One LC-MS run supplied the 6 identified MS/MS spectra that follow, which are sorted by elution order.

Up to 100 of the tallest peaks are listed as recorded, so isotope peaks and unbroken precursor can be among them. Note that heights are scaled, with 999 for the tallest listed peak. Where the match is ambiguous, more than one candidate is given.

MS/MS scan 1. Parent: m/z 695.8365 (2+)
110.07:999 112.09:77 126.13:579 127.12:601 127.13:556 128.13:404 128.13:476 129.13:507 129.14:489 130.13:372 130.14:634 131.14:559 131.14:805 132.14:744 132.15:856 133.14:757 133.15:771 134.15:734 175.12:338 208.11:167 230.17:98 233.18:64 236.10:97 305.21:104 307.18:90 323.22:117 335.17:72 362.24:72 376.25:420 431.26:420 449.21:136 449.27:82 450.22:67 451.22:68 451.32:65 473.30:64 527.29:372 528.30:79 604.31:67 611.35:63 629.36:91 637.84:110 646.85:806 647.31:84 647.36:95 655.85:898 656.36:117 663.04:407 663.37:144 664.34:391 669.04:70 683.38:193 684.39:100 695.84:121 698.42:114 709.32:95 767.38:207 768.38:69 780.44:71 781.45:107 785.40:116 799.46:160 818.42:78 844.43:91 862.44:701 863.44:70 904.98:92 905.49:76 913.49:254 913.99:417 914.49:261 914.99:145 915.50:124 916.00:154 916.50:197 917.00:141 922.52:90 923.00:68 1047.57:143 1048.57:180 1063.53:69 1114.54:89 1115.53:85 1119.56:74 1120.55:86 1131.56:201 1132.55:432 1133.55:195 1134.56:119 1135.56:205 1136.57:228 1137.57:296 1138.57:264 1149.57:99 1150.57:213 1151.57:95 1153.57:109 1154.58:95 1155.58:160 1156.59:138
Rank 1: (+304.21)-GS(+79.97)PTPGFSTR - 0.98
Chemical formula: C51[13C]7H93N14[15N]2O21P | Calculated mass: 1389.6614 Da | Mass error: -2.1 ppm | Bond coverage: 4 of 9 | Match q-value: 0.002 | Source protein: Protein FAM83H (FAM83H, Q6ZRV2) | Taxon: Homo sapiens | Residues whose order the peaks leave open: P3-T4, P5-T9
Interpreted peaks: 112.09 = immonium R-NH3, 126.13 = reporter ion, 127.12 = reporter ion, 127.13 = reporter ion, 128.13 = reporter ion, 128.13 = reporter ion, 129.13 = reporter ion, 129.14 = reporter ion, 130.13 = reporter ion, 130.14 = reporter ion, 131.14 = reporter ion, 131.14 = reporter ion, 132.14 = reporter ion, 132.15 = reporter ion, 133.14 = reporter ion, 133.15 = reporter ion, 134.15 = reporter ion, 175.12 = y1, 305.21 = tag ion, 362.24 = b1, 431.26 = b2-H3PO4, 629.36 = b4-H3PO4, 646.85 = p-H3PO4++, 647.31 = y6-NH3, 664.34 = y6, 695.84 = p++, 709.32 = b4-H2O, 844.43 = y8-H2O, 862.44 = y8, 863.44 = y8 13C

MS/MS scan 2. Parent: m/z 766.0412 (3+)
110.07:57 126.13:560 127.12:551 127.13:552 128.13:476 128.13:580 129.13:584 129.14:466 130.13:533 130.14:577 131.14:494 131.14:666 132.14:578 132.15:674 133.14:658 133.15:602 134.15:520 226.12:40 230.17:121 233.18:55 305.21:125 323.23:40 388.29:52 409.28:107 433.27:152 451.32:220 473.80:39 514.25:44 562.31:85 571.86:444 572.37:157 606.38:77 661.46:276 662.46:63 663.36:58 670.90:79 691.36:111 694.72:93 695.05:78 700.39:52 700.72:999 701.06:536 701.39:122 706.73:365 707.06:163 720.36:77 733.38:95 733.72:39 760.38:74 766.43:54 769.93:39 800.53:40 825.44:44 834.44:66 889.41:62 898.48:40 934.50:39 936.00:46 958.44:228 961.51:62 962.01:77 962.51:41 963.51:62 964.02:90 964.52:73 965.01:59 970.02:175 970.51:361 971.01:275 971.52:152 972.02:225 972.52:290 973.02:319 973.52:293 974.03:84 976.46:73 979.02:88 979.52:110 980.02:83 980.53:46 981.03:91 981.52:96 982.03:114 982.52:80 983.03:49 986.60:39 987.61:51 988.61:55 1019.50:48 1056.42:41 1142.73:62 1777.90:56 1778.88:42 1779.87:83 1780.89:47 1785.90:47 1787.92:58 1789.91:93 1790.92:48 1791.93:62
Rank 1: (+304.21)-QEES(+79.97)ES(+79.97)PVERPLK(+304.21) - 0.99
Chemical formula: C80[13C]14H158N20[15N]4O37P2 | Calculated mass: 2295.1046 Da | Mass error: -1.2 ppm | Bond coverage: 8 of 12 | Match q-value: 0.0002 | Source protein: SRSF protein kinase 1 (SRPK1, Q96SB4) | Taxon: Homo sapiens | Residues whose order the peaks leave open: S4-S6, P7-V8, P11-L12
Interpreted peaks: 126.13 = reporter ion, 127.12 = reporter ion, 127.13 = reporter ion, 128.13 = reporter ion, 128.13 = reporter ion, 129.13 = reporter ion, 129.14 = reporter ion, 130.13 = reporter ion, 130.14 = reporter ion, 131.14 = reporter ion, 131.14 = reporter ion, 132.14 = reporter ion, 132.15 = reporter ion, 133.14 = reporter ion, 133.15 = reporter ion, 134.15 = reporter ion, 305.21 = tag ion, 409.28 = y4++, 433.27 = b1, 451.32 = y1, 473.80 = y5++, 562.31 = b2, 571.86 = y7++, 572.37 = y7++ 13C, 606.38 = y8-H3PO4++, 661.46 = y3, 662.46 = y3 13C, 663.36 = a3, 670.90 = y9-H3PO4++, 691.36 = b3, 733.38 = p-H3PO4+++, 733.72 = p-H3PO4+++ 13C, 800.53 = y4-NH3, 1056.42 = b6-H3PO4, 1142.73 = y7

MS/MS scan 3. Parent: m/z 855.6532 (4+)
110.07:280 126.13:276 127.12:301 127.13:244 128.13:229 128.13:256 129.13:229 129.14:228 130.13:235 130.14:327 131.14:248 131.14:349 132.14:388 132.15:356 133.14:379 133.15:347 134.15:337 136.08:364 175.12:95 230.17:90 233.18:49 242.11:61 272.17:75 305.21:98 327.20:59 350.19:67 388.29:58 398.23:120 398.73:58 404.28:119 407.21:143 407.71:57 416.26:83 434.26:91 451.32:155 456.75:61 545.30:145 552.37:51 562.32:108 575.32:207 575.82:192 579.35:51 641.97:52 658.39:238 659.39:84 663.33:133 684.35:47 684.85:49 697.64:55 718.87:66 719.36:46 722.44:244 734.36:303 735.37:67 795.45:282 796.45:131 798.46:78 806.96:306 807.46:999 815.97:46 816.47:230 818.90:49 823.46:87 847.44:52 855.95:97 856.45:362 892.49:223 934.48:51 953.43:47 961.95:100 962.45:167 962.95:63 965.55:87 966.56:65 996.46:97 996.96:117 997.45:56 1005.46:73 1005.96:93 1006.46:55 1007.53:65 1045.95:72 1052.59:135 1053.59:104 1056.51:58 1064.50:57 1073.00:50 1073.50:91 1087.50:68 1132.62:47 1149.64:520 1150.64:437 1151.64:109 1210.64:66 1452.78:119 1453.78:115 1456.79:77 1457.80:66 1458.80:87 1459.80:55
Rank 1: (+304.21)-EQHNVSPRDS(+79.97)AEGNDSYPSGIHLELQR - 0.90; else (+304.21)-EQHNVS(+79.97)PRDSAEGNDSYPSGIHLELQR - 0.05
The doubt is over which residue is modified.
Chemical formula: C134[13C]7H221N42[15N]2O53P | Calculated mass: 3418.5864 Da | Mass error: -0.8 ppm | Bond coverage: 15 of 26 | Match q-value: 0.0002 | Source protein: Sulfate transporter (SLC26A2, P50443) | Taxon: Homo sapiens | Residues whose order the peaks leave open: S6-D9, S10-N14, D15-Y17, G20-I21, L25-Q26
Interpreted peaks (top candidate): 110.07 = immonium H, 126.13 = reporter ion, 127.12 = reporter ion, 127.13 = reporter ion, 128.13 = reporter ion, 128.13 = reporter ion, 129.13 = reporter ion, 129.14 = reporter ion, 130.13 = reporter ion, 130.14 = reporter ion, 131.14 = reporter ion, 131.14 = reporter ion, 132.14 = reporter ion, 132.15 = reporter ion, 133.14 = reporter ion, 133.15 = reporter ion, 134.15 = reporter ion, 136.08 = immonium Y, 175.12 = y1, 242.11 = internal PSG, 305.21 = tag ion, 350.19 = b3++, 398.23 = y6++, 398.73 = y6++ 13C, 407.21 = b4++, 407.71 = b4++ 13C, 416.26 = y3, 434.26 = b1, 456.75 = b5++, 545.30 = y4, 562.32 = b2, 575.32 = y10++, 575.82 = y10++ 13C, 658.39 = y5, 659.39 = y5 13C, 684.35 = b9++, 684.85 = b9++ 13C, 718.87 = b10-H3PO4++, 719.36 = b10-H3PO4++ 13C, 795.45 = y6, 796.45 = y6 13C, 818.90 = b12-H3PO4++, 953.43 = b14++, 961.95 = b15-H3PO4++, 962.45 = b15-H3PO4++ 13C, 962.95 = b15-H3PO4++ 13C2, 965.55 = y8, 966.56 = y8 13C, 1005.46 = b16-H3PO4++, 1005.96 = b16-H3PO4++ 13C, 1006.46 = b16-H3PO4++ 13C2, 1052.59 = y9, 1053.59 = y9 13C, 1132.62 = y10-NH3, 1149.64 = y10, 1150.64 = y10 13C, 1151.64 = y10 13C2

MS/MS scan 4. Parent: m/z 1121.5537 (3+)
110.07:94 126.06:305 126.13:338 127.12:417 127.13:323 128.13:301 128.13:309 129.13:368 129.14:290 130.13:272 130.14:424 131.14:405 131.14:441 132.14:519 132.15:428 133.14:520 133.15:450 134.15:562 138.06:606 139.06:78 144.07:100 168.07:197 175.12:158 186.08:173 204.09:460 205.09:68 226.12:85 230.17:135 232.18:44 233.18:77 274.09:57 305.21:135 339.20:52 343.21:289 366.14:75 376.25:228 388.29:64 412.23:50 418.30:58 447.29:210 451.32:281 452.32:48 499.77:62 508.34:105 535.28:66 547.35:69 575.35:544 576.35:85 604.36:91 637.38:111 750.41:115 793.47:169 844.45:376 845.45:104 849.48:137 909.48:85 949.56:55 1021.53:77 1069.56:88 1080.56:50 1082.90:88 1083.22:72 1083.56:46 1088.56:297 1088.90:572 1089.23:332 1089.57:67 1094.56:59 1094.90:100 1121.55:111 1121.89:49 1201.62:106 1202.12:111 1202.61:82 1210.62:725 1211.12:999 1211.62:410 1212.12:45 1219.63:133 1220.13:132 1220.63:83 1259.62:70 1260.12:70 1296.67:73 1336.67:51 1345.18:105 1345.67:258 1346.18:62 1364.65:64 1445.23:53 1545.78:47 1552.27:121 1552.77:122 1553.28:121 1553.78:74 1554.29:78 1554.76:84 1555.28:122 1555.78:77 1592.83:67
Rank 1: (+304.21)-LTC(+57.02)AVGDGGNDVSMIQESDC(+57.02)GVGVEGK(+304.21) - 0.90
Chemical formula: C125[13C]14H230N34[15N]4O51S3 | Calculated mass: 3361.6085 Da | Mass error: +9.1 ppm | Bond coverage: 10 of 26 | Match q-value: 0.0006 | Source protein: Probable phospholipid-transporting ATPase IIA (ATP9A, O75110) | Taxon: Homo sapiens | Residues whose order the peaks leave open: T2-A4, G6-D7, G8-D11, V12-C20, G21-V22, G23-V24
Interpreted peaks: 126.13 = reporter ion, 127.12 = reporter ion, 127.13 = reporter ion, 128.13 = reporter ion, 128.13 = reporter ion, 129.13 = reporter ion, 129.14 = reporter ion, 130.13 = reporter ion, 130.14 = reporter ion, 131.14 = reporter ion, 131.14 = reporter ion, 132.14 = reporter ion, 132.15 = reporter ion, 133.14 = reporter ion, 133.15 = reporter ion, 134.15 = reporter ion, 305.21 = tag ion, 418.30 = b1, 451.32 = y1, 452.32 = y1 13C, 508.34 = y2, 637.38 = y3, 750.41 = b4, 793.47 = y5, 849.48 = b5, 949.56 = y7, 1021.53 = b7, 1364.65 = b11

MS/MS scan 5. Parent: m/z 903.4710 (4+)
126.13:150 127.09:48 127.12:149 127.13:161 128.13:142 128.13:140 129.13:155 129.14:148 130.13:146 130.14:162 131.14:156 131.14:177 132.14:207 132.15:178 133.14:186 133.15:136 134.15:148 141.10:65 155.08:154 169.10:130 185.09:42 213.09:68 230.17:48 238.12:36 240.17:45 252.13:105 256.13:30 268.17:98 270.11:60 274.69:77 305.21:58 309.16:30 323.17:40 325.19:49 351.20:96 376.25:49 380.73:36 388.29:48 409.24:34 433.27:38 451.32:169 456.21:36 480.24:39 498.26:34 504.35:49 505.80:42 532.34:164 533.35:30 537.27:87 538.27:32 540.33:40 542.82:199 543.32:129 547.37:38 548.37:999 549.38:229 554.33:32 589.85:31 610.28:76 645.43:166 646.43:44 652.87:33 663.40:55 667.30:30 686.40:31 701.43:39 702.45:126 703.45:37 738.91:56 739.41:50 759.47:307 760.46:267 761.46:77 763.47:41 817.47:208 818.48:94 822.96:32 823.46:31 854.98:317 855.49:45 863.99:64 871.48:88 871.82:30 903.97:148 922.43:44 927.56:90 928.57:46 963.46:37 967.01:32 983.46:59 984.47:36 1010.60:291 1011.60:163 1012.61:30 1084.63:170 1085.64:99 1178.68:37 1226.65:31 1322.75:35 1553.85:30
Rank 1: (+304.21)-AGVLGGPAT(+79.97)PASGPGPASAEPAVTEPGLGPDPK(+304.21) - 0.99
Chemical formula: C144[13C]14H255N36[15N]4O53P | Calculated mass: 3609.8577 Da | Mass error: -0.8 ppm | Bond coverage: 13 of 32 | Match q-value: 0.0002 | Source protein: DNA methyltransferase 1-associated protein 1 (DMAP1, Q9NPF5) | Taxon: Homo sapiens | Residues whose order the peaks leave open: P7-A8, T9-E25, P26-L28
Interpreted peaks: 126.13 = reporter ion, 127.09 = internal GP-CO, 127.12 = reporter ion, 127.13 = reporter ion, 128.13 = reporter ion, 128.13 = reporter ion, 129.13 = reporter ion, 129.14 = reporter ion, 130.13 = reporter ion, 130.14 = reporter ion, 131.14 = reporter ion, 131.14 = reporter ion, 132.14 = reporter ion, 132.15 = reporter ion, 133.14 = reporter ion, 133.15 = reporter ion, 134.15 = reporter ion, 141.10 = internal PA-CO, 155.08 = internal GP, 169.10 = internal PA, 185.09 = internal PD-CO, 213.09 = internal PD, 238.12 = internal PAS-H2O, 252.13 = internal PGP, 256.13 = internal PAS, 268.17 = internal PAV, 270.11 = internal GPD, 274.69 = y2++, 305.21 = tag ion, 309.16 = internal GPGP, 323.17 = internal PGPA, 325.19 = internal LGGP, 376.25 = b1, 380.73 = y4++, 409.24 = y5++, 433.27 = b2, 451.32 = y1, 456.21 = internal PASAE, 498.26 = internal PAVTE, 504.35 = a3, 532.34 = b3, 533.35 = b3 13C, 537.27 = internal PGLGPD, 538.27 = internal PGLGPD 13C, 542.82 = y8++, 543.32 = y8++ 13C, 548.37 = y2, 549.38 = y2 13C, 645.43 = b4, 646.43 = b4 13C, 663.40 = y3, 702.45 = b5, 703.45 = b5 13C, 759.47 = b6, 760.46 = y4, 761.46 = y4 13C, 817.47 = y5, 818.48 = y5 13C, 927.56 = b8, 928.57 = b8 13C, 1010.60 = b9-H3PO4, 1011.60 = b9-H3PO4 13C, 1012.61 = b9-H3PO4 13C2, 1084.63 = y8, 1085.64 = y8 13C, 1178.68 = b11-H3PO4, 1322.75 = b13-H3PO4

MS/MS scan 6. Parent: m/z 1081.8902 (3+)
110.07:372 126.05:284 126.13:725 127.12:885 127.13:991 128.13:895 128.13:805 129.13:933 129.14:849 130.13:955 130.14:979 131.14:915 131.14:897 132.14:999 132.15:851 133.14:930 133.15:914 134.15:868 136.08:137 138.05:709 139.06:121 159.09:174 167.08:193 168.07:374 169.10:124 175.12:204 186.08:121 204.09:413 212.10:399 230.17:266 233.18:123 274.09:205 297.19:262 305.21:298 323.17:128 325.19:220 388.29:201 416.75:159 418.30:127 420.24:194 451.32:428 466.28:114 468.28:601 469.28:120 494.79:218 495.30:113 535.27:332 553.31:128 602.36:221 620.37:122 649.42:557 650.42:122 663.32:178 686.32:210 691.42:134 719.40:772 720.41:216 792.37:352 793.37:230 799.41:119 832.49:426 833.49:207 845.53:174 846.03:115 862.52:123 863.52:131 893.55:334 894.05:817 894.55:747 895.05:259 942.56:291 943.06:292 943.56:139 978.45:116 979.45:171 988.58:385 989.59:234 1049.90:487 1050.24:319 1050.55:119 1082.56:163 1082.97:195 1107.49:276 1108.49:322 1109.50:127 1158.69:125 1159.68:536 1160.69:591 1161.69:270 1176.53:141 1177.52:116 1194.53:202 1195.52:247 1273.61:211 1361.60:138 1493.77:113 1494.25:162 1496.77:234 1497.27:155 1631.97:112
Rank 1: (+304.21)-DDQEWESPS(+79.97)PPK(+304.21)PTVFISGVIAR - 0.85; else (+304.21)-DDQEWES(+79.97)PSPPK(+304.21)PTVFISGVIAR - 0.10
The doubt is over which residue is modified.
Chemical formula: C131[13C]14H226N31[15N]4O46P | Calculated mass: 3242.6510 Da | Mass error: -0.7 ppm | Bond coverage: 12 of 22 | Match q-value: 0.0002 | Source protein: Death-associated protein 1 (DAP, P51397) | Taxon: Homo sapiens | Residues whose order the peaks leave open: P8-S9, P10-K12, P13-V15, F16-I17, S18-A22
Interpreted peaks (top candidate): 126.13 = reporter ion, 127.12 = reporter ion, 127.13 = reporter ion, 128.13 = reporter ion, 128.13 = reporter ion, 129.13 = reporter ion, 129.14 = reporter ion, 130.13 = reporter ion, 130.14 = reporter ion, 131.14 = reporter ion, 131.14 = reporter ion, 132.14 = reporter ion, 132.15 = reporter ion, 133.14 = reporter ion, 133.15 = reporter ion, 134.15 = reporter ion, 159.09 = immonium W, 175.12 = y1, 305.21 = tag ion, 420.24 = b1, 535.27 = b2, 602.36 = y6, 663.32 = b3, 792.37 = b4, 793.37 = b4 13C, 862.52 = y8, 863.52 = y8 13C, 893.55 = y14++, 978.45 = b5, 1107.49 = b6, 1108.49 = b6 13C, 1109.50 = b6 13C2, 1159.68 = y11, 1160.69 = y11 13C, 1161.69 = y11 13C2, 1176.53 = b7-H2O, 1194.53 = b7, 1195.52 = b7 13C

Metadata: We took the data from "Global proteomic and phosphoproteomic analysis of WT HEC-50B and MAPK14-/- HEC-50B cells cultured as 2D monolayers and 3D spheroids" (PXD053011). Sample source (organism): Homo sapiens. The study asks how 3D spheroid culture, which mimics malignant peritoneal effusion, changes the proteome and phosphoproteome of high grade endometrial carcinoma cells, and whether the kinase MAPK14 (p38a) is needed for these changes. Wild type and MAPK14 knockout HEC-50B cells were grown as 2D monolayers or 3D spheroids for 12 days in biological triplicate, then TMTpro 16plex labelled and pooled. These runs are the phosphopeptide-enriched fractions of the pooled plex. Sample conditions: strain: HEC-50B; material: cells; time: 12 days culture; extract: phosphopeptides (Fe-NTA enrichment); mixed conditions: wild type and MAPK14 knockout, 2D monolayer and 3D spheroid; fraction: 4. Digestion enzyme: trypsin. Instrument: Orbitrap Exploris 480; fragmentation: HCD.